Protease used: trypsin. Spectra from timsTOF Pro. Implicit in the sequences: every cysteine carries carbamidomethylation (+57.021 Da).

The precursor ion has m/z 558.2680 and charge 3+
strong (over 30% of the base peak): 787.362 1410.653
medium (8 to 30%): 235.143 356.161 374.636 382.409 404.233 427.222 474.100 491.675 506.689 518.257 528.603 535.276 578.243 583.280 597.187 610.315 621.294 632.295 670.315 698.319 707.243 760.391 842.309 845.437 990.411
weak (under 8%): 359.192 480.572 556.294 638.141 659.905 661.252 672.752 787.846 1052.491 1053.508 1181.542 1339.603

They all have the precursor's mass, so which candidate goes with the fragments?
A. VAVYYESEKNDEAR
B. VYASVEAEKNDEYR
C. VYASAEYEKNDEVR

C - VYASAEYEKNDEVR.

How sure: very high, 99%
Fragment annotation: a2 = 235.14 | y4 = 518.26 | b6 = 621.29 | y5 = 632.30 | y11 2+ = 670.32 | y6 = 760.39 | y13 2+ = 787.36 | y8 = 1052.49 | y9 = 1181.54 | y11 = 1339.60 | y12 = 1410.65